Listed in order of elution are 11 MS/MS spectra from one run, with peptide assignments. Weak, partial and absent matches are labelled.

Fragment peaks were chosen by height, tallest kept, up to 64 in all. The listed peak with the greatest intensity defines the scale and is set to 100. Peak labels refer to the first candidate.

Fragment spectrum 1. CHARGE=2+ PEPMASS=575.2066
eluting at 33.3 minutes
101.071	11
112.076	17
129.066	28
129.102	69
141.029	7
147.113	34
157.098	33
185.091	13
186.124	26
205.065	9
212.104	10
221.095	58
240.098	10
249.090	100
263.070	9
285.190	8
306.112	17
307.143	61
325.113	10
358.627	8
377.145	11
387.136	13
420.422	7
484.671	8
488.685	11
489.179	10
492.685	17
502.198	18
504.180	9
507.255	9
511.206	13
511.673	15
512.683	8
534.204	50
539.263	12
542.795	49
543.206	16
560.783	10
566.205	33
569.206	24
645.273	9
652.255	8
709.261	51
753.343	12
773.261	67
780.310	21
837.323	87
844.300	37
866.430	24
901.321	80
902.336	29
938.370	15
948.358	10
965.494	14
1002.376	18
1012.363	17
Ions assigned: {"y1 +K": 147.113, "y2 +C(cam)": 307.143, "y5^2 +M(diox)MD": 358.627, "y6 +G": 773.261, "y6^2": 387.136, "y7 +A": 844.300, "y8 +G": 901.321, "y9 +T": 1002.376, "b2 +M(ox)T": 249.090, "b3 +G": 306.112, "b4 +A": 377.145, "y1-H2O": 129.102, "y9-H2O^2": 492.685, "b2-CH4SO": 185.091, "a2": 221.095, "p-CH4SO^2": 543.206, "p-H2O^2": 566.205, "GA-CO internal": 101.071, "GA internal": 129.066}
Interpretation: M(ox)TGAGM(diox)MDC(cam)K
ID confidence: 0.55
Could also be: M(ox)TGAGMM(diox)DC(cam)K (prob. 0.35)
Positional isomers that this scan does not fully resolve.
Measured neutral mass: 1148.399 Da

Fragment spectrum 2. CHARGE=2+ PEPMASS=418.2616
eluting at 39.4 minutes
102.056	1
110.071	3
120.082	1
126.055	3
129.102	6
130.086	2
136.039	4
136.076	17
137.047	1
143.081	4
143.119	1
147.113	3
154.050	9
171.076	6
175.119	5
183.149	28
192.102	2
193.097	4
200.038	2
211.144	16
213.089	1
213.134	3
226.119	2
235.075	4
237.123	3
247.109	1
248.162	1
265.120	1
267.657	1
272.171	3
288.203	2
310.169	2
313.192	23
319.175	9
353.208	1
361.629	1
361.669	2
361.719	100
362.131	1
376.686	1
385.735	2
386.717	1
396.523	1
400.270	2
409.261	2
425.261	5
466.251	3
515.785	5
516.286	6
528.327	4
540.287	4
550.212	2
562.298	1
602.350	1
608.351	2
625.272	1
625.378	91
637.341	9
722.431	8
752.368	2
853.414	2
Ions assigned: {"y1 +R": 175.119, "y2 +P": 272.171, "y3 +K": 400.270, "y4 +Q": 528.327, "y5 +P": 625.378, "y5^2": 313.192, "y6 +P": 722.431, "y6^2": 361.719, "b2 +LP": 211.144, "y5-NH3": 608.351, "y6-NH3^2": 353.208, "a2": 183.149, "PQ internal": 226.119}
Interpretation: LPPQKPR
ID confidence: 0.99
Could also be: none
Share of listed intensity explained: 66%
Backbone bonds with an ion: 6 of 6
Measured neutral mass: 834.509 Da
Peptide ends: one end was not made by the enzyme
Stretches of unproven order: none

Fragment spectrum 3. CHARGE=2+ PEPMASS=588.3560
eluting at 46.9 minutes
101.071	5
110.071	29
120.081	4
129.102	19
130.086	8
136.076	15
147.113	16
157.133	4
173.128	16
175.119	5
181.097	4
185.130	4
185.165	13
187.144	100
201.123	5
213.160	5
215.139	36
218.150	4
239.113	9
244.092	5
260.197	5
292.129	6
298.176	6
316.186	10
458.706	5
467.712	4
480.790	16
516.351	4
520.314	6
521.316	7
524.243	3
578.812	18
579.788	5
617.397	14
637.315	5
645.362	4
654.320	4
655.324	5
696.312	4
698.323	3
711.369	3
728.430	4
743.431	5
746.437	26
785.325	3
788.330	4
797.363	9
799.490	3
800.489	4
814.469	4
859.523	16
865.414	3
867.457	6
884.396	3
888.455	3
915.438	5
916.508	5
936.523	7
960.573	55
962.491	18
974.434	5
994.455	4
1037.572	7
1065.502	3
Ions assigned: {"y1 +K": 147.113, "y2 +A": 218.150, "y5 +GKL": 516.351, "y6 +T": 617.397, "y7 +E": 746.437, "y8 +L": 859.523, "y9 +T": 960.573, "y9^2": 480.790, "b2 +TI": 215.139, "b3 +T": 316.186, "y1-H2O": 129.102, "y1-NH3": 130.086, "y2-NH3": 201.123, "y7-H2O": 728.430, "b3-H2O": 298.176, "a2": 187.144, "LA-CO internal": 157.133, "LA internal": 185.130}
Interpretation: TITLETGKLAK via the M+1 peak
ID confidence: 0.95
Could also be: none
Share of listed intensity explained: 54%
Backbone bonds with an ion: 7 of 10
Measured neutral mass: 1174.697 Da (M+1 peak)
Stretches of unproven order: T1-I2, G7-L9

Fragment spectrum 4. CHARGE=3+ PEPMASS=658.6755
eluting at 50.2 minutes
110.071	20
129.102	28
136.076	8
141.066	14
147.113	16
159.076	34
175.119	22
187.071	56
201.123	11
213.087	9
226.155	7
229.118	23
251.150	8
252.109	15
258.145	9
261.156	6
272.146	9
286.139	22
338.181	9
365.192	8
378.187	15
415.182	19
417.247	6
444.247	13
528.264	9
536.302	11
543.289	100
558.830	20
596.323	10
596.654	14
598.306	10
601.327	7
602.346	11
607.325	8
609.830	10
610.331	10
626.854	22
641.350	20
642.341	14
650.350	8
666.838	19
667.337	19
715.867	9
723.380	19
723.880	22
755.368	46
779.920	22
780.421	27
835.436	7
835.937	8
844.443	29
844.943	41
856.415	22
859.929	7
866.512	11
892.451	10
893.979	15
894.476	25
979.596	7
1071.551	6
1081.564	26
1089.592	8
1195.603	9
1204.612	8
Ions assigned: {"y1 +R": 175.119, "y5": 543.289, "y5^2": 272.146, "y7 +PD": 755.368, "y7^2": 378.187, "y8 +T": 856.415, "y10 +PK": 1081.564, "y11 +N": 1195.603, "y11^2": 598.306, "y12^2 +H": 666.838, "y13^2 +I": 723.380, "y14^2 +I": 779.920, "y15^2 +E": 844.443, "y16^2 +V": 893.979, "y16^3": 596.323, "b2 +GE": 187.071, "b3 +V": 286.139, "b4 +E": 415.182, "b5 +I": 528.264, "b6 +I": 641.350, "b8 +HN": 892.451, "b11^2 +PKT": 609.830, "b13^2 +PD": 715.867, "y15-H2O^2": 835.436, "a2": 159.076, "a3": 258.145, "EV-CO internal": 201.123, "PD internal": 213.087, "PK internal": 226.155, "EV internal": 229.118, "IH internal": 251.150, "HN internal": 252.109, "IHN internal": 365.192, "imm(H)": 110.071, "y16^3+i": 596.654, "b11^2+i": 610.331, "y12^2+i": 667.337, "y13^2+i": 723.880, "y14^2+i": 780.421, "y15-H2O^2+i": 835.937, "y15^2+i": 844.943, "y16^2+i": 894.476}
Interpretation: GEVEIIHNPKTPDPVGDR via the M+1 peak
ID confidence: 0.99
Could also be: none
Share of listed intensity explained: 77%
Backbone bonds with an ion: 11 of 17
Measured neutral mass: 1973.005 Da (M+1 peak)
Stretches of unproven order: G1-E2, P9-K10, P12-D13, P14-D17

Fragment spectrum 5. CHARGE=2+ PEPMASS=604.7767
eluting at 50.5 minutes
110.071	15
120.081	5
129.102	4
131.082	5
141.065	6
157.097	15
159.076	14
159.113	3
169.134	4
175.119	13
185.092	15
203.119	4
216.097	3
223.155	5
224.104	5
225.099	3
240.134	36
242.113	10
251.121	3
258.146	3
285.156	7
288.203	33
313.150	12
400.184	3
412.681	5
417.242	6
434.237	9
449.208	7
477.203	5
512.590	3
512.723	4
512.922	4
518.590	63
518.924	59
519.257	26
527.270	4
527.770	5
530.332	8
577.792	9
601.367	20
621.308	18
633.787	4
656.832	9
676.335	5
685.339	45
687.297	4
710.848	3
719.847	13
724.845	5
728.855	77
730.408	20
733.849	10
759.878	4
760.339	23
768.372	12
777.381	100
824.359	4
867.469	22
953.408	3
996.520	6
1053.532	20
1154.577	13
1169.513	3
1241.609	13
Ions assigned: nothing assigned
Interpretation: unassigned
Measured neutral mass: 1207.539 Da

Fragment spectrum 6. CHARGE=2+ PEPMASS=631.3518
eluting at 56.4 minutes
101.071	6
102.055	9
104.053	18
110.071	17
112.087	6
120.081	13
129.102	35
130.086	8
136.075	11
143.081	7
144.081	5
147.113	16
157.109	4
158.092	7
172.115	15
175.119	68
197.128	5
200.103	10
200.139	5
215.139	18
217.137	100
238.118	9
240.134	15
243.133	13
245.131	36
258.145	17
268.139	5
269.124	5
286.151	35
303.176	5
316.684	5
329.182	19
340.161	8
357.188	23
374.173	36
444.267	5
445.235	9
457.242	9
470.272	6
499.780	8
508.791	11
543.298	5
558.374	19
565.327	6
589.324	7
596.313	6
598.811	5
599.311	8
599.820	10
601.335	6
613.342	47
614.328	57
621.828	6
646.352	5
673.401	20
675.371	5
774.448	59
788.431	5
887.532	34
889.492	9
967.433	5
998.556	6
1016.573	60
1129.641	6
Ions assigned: {"y1 +K": 147.113, "y5": 558.374, "y6 +D": 673.401, "y7 +T": 774.448, "y8 +I": 887.532, "y8^2": 444.267, "y9 +E": 1016.573, "y9^2": 508.791, "y10 +I": 1129.641, "y10^2": 565.327, "b2 +MI": 245.131, "b3 +E": 374.173, "y1-H2O": 129.102, "y1-NH3": 130.086, "y9-H2O": 998.556, "y9-H2O^2": 499.780, "a2": 217.137, "AA internal": 143.081, "IT-H2O internal": 197.128, "IT internal": 215.139, "IE internal": 243.133, "imm(E)": 102.055, "imm(M)": 104.053, "imm(R-NH3)": 112.087}
Interpretation: MIEITDAALRK via the M+1 peak
ID confidence: 0.99
Could also be: none
Share of listed intensity explained: 51%
Backbone bonds with an ion: 7 of 10
Measured neutral mass: 1260.689 Da (M+1 peak)
Stretches of unproven order: A7-R10

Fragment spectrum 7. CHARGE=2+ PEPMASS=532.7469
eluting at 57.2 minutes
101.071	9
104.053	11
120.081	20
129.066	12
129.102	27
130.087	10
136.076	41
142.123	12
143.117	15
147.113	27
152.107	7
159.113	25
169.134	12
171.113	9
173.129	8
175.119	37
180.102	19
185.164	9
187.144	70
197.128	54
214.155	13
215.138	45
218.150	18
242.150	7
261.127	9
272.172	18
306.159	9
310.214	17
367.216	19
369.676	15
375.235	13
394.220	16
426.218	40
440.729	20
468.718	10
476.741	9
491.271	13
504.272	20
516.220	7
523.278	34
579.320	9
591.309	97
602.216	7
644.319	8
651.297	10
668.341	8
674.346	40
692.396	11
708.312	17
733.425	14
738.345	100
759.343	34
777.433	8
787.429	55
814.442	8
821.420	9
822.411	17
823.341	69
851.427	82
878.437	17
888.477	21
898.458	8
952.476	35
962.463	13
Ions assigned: {"y1 +R": 175.119, "y2 +P": 272.172, "y5 +M(ox)TM": 651.297, "y6 +G": 708.312, "y7 +N(deam)": 823.341, "y8^2 +L": 468.718, "b2 +AG": 129.066, "b3 +L": 242.150, "y6-CH4SO": 644.319, "y7-CH4SO": 759.343, "a2": 101.071, "a3": 214.155, "imm(M)": 104.053}
Interpretation: AGLN(deam)GM(ox)TMPR
ID confidence: 0.50
Could also be: AGLN(deam)GMTM(ox)PR (prob. 0.35); something else (prob. 0.15)
Positional isomers that this scan does not fully resolve.
Measured neutral mass: 1063.479 Da

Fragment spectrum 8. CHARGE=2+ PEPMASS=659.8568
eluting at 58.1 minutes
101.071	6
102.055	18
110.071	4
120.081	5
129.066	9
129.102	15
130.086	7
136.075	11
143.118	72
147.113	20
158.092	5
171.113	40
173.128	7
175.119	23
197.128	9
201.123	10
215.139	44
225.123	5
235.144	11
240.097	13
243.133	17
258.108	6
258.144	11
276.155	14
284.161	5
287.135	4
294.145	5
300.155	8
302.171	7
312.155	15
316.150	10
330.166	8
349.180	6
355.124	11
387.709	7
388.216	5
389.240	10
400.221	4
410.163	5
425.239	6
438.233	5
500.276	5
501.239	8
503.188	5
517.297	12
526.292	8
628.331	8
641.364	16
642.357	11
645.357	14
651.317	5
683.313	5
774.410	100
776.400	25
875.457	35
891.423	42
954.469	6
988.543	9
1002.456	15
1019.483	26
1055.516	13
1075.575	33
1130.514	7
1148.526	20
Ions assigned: {"y1 +R": 175.119, "y3 +SS": 349.180, "y7": 774.410, "y7^2": 387.709, "y8 +T": 875.457, "y8^2": 438.233, "y9 +L": 988.543, "y10 +S": 1075.575, "b2 +EI": 243.133, "b3 +S": 330.166, "y1-NH3": 158.092, "b2-H2O": 225.123, "b3-H2O": 312.155, "b4-H2O": 425.239, "b5-H2O": 526.292, "a1": 102.055, "a2": 215.139, "a3": 302.171, "TPT internal": 300.155, "imm(Q)": 101.071}
Interpretation: EISLTPTQVSSR via the M+1 peak
ID confidence: 0.99
Could also be: none
Share of listed intensity explained: 39%
Backbone bonds with an ion: 6 of 11
Measured neutral mass: 1317.699 Da (M+1 peak)
Stretches of unproven order: E1-I2, P6-V9

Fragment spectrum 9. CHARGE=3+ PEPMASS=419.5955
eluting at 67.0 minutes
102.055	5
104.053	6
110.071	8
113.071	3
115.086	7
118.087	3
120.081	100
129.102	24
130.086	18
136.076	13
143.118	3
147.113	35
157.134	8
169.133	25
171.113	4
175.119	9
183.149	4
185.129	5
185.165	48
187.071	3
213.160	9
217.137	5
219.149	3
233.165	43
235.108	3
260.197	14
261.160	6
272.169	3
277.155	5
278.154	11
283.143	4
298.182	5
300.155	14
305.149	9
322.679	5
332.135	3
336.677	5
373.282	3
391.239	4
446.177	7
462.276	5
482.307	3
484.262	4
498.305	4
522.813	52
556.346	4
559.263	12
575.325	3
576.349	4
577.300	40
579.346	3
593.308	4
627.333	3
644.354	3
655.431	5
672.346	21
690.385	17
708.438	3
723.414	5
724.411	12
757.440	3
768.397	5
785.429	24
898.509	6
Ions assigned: {"y1 +K": 147.113, "y2 +I": 260.197, "y3 +L": 373.282, "y9^2": 522.813, "b2 +VL": 213.160, "y1-H2O": 129.102, "y1-NH3": 130.086, "a2": 185.165, "PD(-h2o)H internal": 332.135, "PD(-h2o)HN internal": 446.177, "PD(-h2o)HNL internal": 559.263, "PD(-h2o)HNLL internal": 672.346, "imm(H)": 110.071}
Interpretation: VLPD(-h2o)HNLLLIK
ID confidence: 0.80
Could also be: something else (prob. 0.20)
Measured neutral mass: 1255.765 Da

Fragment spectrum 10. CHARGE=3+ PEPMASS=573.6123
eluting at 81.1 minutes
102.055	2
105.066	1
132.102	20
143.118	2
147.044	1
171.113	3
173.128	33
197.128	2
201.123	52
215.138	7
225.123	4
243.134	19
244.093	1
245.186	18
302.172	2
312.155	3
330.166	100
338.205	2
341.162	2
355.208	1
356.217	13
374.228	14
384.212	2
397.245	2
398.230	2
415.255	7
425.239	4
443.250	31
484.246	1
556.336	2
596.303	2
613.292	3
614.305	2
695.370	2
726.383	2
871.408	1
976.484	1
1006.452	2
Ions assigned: {"y3 +HAK": 355.208, "y4 +E": 484.246, "y5 +E": 613.292, "y6 +I": 726.383, "y8 +SY": 976.484, "b2 +IG": 171.113, "b7": 614.305, "y2-NH3": 201.123, "b7-H2O": 596.303, "a2": 143.118, "imm(E)": 102.055}
Interpretation: IGTVGDAESYIEEHAK
ID confidence: 0.40
Could also be: something else (prob. 0.60)
Measured neutral mass: 1717.815 Da

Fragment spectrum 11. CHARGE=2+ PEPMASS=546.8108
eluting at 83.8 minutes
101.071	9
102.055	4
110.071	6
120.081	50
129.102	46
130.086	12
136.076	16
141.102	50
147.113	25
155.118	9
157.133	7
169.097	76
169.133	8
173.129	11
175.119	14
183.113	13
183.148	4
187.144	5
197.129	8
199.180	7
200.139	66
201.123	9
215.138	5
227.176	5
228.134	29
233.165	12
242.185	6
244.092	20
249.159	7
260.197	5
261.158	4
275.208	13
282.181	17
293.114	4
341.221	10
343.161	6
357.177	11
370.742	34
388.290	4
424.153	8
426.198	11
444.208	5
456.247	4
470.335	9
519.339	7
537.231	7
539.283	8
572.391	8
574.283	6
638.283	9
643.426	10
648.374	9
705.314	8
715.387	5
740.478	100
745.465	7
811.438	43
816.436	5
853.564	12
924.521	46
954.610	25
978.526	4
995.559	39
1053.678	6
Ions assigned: {"y1 +K": 147.113, "y2 +K": 275.208, "y3 +L": 388.290, "y5 +EM": 648.374, "y6 +Y": 811.438, "y7 +I": 924.521, "y8 +A": 995.559, "b2 +PA": 169.097, "b3 +I": 282.181, "b5 +YE": 574.283, "y1-H2O": 129.102, "y1-NH3": 130.086, "y8-NH3": 978.526, "a2": 141.102, "YEM internal": 424.153, "imm(E)": 102.055, "imm(Y)": 136.076}
Interpretation: PAIYEMLKK
ID confidence: 0.99
Could also be: none
Share of listed intensity explained: 40%
Backbone bonds with an ion: 8 of 8
Measured neutral mass: 1091.607 Da
Peptide ends: one end was not made by the enzyme
Stretches of unproven order: none

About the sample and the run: Proteolysis: trypsin. Instrument = Orbitrap Exploris 480; fragmentation = HCD.